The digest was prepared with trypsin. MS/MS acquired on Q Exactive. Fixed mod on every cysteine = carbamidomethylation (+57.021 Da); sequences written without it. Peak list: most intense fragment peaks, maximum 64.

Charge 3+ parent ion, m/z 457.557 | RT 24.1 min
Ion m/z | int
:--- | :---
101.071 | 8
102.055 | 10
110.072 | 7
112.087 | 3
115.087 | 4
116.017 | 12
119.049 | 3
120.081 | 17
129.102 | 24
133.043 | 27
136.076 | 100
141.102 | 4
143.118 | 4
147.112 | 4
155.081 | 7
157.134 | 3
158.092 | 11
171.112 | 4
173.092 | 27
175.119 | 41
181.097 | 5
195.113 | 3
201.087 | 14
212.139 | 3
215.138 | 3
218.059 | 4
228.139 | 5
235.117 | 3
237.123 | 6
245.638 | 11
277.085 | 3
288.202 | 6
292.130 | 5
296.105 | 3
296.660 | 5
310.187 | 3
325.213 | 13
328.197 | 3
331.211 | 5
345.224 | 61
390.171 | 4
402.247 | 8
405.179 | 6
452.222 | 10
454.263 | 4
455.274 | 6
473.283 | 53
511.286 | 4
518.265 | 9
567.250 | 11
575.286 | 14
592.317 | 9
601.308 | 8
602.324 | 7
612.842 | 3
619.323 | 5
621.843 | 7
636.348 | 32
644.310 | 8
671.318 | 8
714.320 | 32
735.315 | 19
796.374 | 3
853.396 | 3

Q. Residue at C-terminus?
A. The residue is arginine (R).

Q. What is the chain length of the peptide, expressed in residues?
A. Residues: 11.

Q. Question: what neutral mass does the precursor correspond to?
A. 1369.649 Da, obtained as 3 × (m/z − 1.00728).

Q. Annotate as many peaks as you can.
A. 175.119: y1; 288.202: y2; 345.224: y3; 473.283: y4; 636.348: y5; 796.374: y6; 853.396: y7; 405.179: b3; 518.265: b4; 575.286: b5; 735.315: b6; 158.092: y1-NH3; 328.197: y3-NH3; 455.274: y4-H2O; 619.323: y5-NH3; 212.139: b2-CH4SO; 454.263: b4-CH4SO; 511.286: b5-CH4SO; 671.318: b6-CH4SO; 143.118: int. IG-CO; 171.112: int. IG; 218.059: int. GC; 277.085: int. M(+15.99)E; 292.130: int. YQ; 390.171: int. M(+15.99)EI; 101.071: immonium Q; 102.055: immonium E; 112.087: immonium R-NH3; 133.043: immonium C(cam); 136.076: immonium Y

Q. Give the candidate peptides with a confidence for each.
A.
#1 KM(+15.99)EIGCYQGLR [99%]